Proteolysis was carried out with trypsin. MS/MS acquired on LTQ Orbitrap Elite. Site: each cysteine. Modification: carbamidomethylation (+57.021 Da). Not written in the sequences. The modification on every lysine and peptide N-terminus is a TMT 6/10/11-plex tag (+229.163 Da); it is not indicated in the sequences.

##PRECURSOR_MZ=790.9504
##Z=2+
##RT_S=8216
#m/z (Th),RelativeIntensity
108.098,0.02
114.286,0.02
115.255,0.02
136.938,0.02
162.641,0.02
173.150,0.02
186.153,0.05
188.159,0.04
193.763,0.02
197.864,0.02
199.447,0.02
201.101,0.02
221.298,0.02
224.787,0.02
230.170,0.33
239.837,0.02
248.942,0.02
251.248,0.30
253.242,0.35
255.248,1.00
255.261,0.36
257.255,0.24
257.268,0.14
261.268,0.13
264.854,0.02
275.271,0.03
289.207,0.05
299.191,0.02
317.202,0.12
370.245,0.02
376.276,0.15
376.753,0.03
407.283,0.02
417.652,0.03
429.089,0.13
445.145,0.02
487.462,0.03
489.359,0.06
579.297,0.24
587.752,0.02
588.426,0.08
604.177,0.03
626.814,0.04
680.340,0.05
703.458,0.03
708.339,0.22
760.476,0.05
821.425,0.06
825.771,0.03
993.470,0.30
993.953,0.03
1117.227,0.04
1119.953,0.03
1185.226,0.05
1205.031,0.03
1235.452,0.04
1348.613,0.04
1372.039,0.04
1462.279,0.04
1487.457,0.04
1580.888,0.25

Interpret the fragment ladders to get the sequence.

Precursor record: m/z 790.9504 | charge 2+ | neutral mass 1579.886 Da.

y series (read from the C-terminus; start 19.018, water plus a proton):
y1 376.276: +357.258 = K(+229.16)
y2 489.359: +113.083 = L/I
y3 588.426: +99.067 = V
y4 703.458: +115.032 = D
y5 760.476: +57.018 = G
What remains between the final y ion and the whole peptide (MH+)? 820.42 = a stretch that the mass alone does not identify

b series, read from the N-terminus, beginning at a proton (1.007):
b1 317.202: +316.195 = S with the terminal +229.16
b3 579.297: +262.095 = a gap (could be D + F, or M + M, in either order)
b4 708.339: +129.042 = E
b5 821.425: +113.086 = L/I
b7 993.470: +172.045 = a gap (could be D + G, in either order)
From the final b ion to the whole peptide (MH+ minus water): 569.41 = a stretch that the mass alone does not identify

Putting the steps together: S{262.095}ELGDVLK. This is not a full sequence. Leu and Ile weigh the same, so both are written L.

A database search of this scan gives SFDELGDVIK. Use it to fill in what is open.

- FD: calculated 262.095, observed 262.095
Its calculated mass is 1579.886 Da, and the precursor gives 1579.886.

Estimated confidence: very high, 99%
Marked peaks: 230.170 cleaved tag, 289.207 a1, 317.202 b1, 376.276 y1, 489.359 y2, 579.297 b3, 588.426 y3, 680.340 a4, 703.458 y4, 708.339 b4, 760.476 y5, 821.425 b5, 993.470 b7, 1580.888 p